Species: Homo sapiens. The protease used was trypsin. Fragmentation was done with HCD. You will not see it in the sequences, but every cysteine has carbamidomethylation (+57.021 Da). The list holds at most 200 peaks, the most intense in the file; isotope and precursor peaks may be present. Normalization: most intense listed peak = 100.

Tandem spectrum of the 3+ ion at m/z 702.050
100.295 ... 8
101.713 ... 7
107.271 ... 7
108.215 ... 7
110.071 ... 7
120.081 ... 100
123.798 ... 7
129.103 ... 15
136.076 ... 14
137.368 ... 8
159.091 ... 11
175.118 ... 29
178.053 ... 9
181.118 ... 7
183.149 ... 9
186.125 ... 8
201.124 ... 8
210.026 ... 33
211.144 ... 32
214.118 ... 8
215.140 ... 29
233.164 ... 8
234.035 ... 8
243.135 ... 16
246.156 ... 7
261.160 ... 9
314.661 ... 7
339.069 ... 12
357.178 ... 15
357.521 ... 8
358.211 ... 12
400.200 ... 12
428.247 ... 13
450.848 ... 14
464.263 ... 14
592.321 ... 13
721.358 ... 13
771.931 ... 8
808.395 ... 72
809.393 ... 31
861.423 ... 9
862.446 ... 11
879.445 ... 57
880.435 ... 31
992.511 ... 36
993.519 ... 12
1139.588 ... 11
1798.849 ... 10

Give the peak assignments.
175.118 -> y1 +R, 246.156 -> y2 +A, 464.263 -> y4 +FA, 592.321 -> y5 +Q, 721.358 -> y6 +E, 808.395 -> y7 +S, 879.445 -> y8 +A, 992.511 -> y9 +L, 1139.588 -> y10 +F, 243.135 -> b2 +LE, 357.178 -> b3 +N, 861.423 -> y8-H2O, 215.140 -> a2, 183.149 -> int(LP-CO), 186.125 -> int(NV-CO), 211.144 -> int(LP), 214.118 -> int(NV), 233.164 -> int(LF-CO), 261.160 -> int(LF), 358.211 -> int(PLF), 400.200 -> int(NVW), 120.081 -> F immonium, 159.091 -> W immonium, 809.393 -> y7 13C, 993.519 -> y9 13C

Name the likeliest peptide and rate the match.
LENVWLPLFLASEQFAAR (90%)

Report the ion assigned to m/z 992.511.
m/z 992.511 is due to y9, that is, the last 9 residues (LASEQFAAR), charge 1+.

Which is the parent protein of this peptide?
Regulator of G-protein signaling 22 (RGS22, Q8NE09), residues 962 to 979.

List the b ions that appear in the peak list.
b2 and b3.